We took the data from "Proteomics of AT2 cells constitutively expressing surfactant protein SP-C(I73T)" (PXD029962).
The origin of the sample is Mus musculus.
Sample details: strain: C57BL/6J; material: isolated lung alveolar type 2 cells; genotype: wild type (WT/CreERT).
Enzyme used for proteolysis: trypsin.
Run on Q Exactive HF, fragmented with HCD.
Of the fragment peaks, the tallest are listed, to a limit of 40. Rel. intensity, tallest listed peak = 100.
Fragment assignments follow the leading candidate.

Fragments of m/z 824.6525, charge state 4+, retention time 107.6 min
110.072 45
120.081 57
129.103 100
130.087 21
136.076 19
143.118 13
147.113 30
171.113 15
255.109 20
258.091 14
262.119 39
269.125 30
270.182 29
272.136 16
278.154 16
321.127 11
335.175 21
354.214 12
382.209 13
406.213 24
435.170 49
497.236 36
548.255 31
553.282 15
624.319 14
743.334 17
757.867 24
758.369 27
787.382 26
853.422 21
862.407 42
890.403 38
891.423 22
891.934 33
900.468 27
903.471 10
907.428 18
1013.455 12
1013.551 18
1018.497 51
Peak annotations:
  110.072 immonium H
  120.081 immonium F
  129.103 y1-H2O
  130.087 y1-NH3
  136.076 immonium Y
  147.113 y1
  255.109 b2-NH3
  258.091 PC[+57.0215] internal
  269.125 PGN internal
  272.136 b2
  278.154 y2
  335.175 y3
  382.209 PGNI internal
  406.213 y4
  497.236 PGNID internal
  553.282 y5
  624.319 y6
  743.334 b7
  757.867 b14++
  758.369 b14++ isotope
  787.382 y7
  862.407 a8
  890.403 b8
  900.468 y8
  1013.551 y9
  1018.497 b9
Sequence: DRPTEGSFKPGNIDPC[+57.0215]LC[+57.0215]THLIYAFAGMK
Probability correct: 99%
Next best: none in contention
Modified residues: carbamidomethylation on C16 and carbamidomethylation on C18; Calculated monoisotopic mass: 3294.5624 Da; Intensity explained: 71%; Cleavages seen: 14 of 28; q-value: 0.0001; Taxon: Mus musculus; Observed mass: 3294.581 Da; Order not fixed by the main ion series: D1-R2, P3-S7, P10-D14, P15-H20